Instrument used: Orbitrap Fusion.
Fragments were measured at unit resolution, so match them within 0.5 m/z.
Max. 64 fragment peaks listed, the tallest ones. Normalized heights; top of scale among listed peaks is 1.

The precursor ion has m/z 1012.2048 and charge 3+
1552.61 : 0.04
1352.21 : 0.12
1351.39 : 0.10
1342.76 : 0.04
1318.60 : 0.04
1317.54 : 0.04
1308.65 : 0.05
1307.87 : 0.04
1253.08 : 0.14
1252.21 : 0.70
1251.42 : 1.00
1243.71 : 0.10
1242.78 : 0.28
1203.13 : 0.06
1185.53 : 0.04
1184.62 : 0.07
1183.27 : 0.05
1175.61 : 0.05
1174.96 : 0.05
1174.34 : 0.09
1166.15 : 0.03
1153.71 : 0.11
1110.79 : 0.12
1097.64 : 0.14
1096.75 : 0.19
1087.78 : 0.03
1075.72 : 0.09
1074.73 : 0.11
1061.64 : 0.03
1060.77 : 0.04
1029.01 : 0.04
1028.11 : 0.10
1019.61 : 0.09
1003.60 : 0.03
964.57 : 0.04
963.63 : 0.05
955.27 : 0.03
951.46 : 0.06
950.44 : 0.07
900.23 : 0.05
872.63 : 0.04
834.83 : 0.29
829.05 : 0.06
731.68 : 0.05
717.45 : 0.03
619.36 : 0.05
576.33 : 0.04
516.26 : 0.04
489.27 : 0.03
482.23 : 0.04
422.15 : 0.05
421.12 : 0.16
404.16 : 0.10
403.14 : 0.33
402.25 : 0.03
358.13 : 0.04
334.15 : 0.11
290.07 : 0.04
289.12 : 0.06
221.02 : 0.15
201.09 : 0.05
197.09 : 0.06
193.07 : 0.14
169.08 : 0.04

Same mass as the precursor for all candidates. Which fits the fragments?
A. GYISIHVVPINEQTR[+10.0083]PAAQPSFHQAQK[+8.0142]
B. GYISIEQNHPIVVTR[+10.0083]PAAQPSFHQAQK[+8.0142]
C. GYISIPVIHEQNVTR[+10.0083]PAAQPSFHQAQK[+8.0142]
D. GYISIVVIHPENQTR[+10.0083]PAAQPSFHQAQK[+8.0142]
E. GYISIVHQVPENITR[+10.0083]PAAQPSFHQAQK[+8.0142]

Best fit: C
Matches among the b and y ions: 10 for A, 11 for B, 14 for C, 10 for D and 11 for E.

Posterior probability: 0.99
Peak identities: 482.23 (y4+), 950.44 (y8+), 1317.54 (y12+), 963.63 (y17++), 1028.11 (y18++), 1096.75 (y19++), 1251.42 (y22++), 834.83 (y22+++), 1307.87 (y23++), 1351.39 (y24++), 221.02 (b2+), 334.15 (b3+), 421.12 (b4+), 403.14 (b4-H2O+), 516.26 (b5-H2O+), 193.07 (a2+), 404.16 (b4-H2O+ 13C), 422.15 (b4+ 13C), 1318.60 (y12+ 13C)